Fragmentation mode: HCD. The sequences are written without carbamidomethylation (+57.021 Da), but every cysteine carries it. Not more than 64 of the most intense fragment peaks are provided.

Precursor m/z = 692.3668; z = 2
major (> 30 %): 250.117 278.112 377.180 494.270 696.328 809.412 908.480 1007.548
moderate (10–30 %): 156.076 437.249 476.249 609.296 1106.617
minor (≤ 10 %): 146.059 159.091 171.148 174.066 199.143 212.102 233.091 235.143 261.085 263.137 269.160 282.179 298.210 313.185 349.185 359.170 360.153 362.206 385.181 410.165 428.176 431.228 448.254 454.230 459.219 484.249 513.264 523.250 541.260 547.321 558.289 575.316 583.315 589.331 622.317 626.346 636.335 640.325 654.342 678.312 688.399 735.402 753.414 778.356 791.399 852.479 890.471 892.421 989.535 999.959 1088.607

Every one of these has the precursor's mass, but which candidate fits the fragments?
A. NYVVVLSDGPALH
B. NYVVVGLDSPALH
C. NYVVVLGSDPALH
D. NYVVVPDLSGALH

Select A (NYVVVLSDGPALH).

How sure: high, 99%
Annotation: 156.076 [y1], 171.148 [int. VV-CO], 199.143 [int. VV], 235.143 [int. YV-CO], 250.117 [a2], 261.085 [b2-NH3], 263.137 [int. YV], 269.160 [y2], 278.112 [b2], 282.179 [int. PAL], 298.210 [int. VVV], 349.185 [a3], 359.170 [b3-H2O], 360.153 [b3-NH3], 362.206 [int. YVV], 377.180 [b3], 437.249 [y4], 448.254 [a4], 459.219 [b4-NH3], 476.249 [b4], 494.270 [y5], 547.321 [a5], 558.289 [b5-NH3], 575.316 [b5], 609.296 [y6], 678.312 [y7-H2O], 688.399 [b6], 696.328 [y7], 791.399 [y8-H2O], 809.412 [y8], 908.480 [y9], 989.535 [y10-H2O], 1007.548 [y10], 1088.607 [y11-H2O], 1106.617 [y11]